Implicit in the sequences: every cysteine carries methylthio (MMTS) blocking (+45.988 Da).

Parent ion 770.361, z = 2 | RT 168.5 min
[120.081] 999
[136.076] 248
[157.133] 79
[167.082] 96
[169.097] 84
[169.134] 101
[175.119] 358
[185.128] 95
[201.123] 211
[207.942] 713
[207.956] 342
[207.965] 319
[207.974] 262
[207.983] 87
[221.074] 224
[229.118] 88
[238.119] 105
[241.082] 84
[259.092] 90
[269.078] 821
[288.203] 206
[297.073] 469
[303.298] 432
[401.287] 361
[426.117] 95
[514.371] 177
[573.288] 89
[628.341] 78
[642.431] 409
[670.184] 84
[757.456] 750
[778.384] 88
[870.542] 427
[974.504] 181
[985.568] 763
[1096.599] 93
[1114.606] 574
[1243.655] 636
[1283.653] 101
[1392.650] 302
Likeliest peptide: FCEEDIDQILLR
Reliability: high
Monoisotopic mass: 1538.7109 Da
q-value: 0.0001
Measured neutral mass: 1538.707 Da
Interpreted peaks: y1 (175.119) | y2 (288.203) | y3 (401.287) | y4 (514.371) | y5 (642.431) | y6 (757.456) | y7 (870.542) | y8 (985.568) | y9 (1114.606) | y10 (1243.655) | y11 (1392.650) | b2 (297.073) | b3 (426.117) | b5 (670.184) | y9-H2O (1096.599) | a2 (269.078) | int(DI-CO) (201.123) | int(DI) (229.118) | int(EE-H2O) (241.082) | int(EE) (259.092) | F immonium (120.081)

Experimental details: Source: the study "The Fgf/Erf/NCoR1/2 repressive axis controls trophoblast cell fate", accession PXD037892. The biological source of the sample is Mus musculus. Protein digestion was performed with trypsin. The peptide ions were fragmented by HCD.